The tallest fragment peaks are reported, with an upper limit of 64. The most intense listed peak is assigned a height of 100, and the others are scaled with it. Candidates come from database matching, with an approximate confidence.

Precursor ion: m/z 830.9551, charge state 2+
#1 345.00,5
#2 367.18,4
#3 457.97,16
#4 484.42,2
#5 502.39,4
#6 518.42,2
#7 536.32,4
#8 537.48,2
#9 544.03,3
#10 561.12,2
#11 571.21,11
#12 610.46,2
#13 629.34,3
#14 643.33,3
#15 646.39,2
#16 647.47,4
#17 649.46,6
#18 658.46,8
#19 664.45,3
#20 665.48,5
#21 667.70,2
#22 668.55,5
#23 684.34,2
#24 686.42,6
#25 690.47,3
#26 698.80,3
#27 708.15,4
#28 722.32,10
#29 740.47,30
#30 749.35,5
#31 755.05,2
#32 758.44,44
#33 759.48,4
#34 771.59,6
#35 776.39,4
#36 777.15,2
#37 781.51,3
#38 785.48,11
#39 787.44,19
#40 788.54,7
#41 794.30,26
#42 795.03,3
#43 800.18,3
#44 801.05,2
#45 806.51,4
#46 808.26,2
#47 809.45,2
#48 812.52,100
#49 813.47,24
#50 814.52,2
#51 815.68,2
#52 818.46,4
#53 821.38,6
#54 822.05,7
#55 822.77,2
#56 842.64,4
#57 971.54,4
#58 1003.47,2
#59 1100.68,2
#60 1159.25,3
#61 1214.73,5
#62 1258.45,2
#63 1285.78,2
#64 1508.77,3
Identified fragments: y6 658.46, prec-18^2 822.05, y7 771.59, y11 1214.73, y8 842.64, y4 502.39, y9 971.54, y13^2 708.15, b14 1508.77, y14^2 781.51, b6 690.47, y12 1285.78, y4-18 484.42, y10 1100.68, b9 1003.47
Top candidate: VFEANEEALGVVLHK[Label:13C(6)] (strong, 90%)
PTMs: a heavy SILAC label on K15 | Molecular formula: C69[13C]6H119N19O23 | Theoretical neutral mass: 1659.8928 Da | Share of listed intensity explained: 12% | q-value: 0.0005 | Precursor neutral mass: 1659.896 Da

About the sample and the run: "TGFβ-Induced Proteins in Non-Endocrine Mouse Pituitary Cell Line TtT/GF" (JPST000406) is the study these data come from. The sample was taken from Mus musculus. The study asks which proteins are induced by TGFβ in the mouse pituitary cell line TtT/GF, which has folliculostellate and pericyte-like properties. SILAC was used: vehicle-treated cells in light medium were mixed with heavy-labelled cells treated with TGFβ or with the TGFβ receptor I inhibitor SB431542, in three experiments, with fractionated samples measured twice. Sample conditions: strain: TtT/GF; material: cultured cells; silac mix: vehicle (light) and SB431542 TGFβ receptor I inhibitor (heavy); fraction: fraction 6. Digest: trypsin. The mass spectrometer used for acquisition was LTQ Orbitrap. The fragment scans are low resolution (about ±0.5 m/z).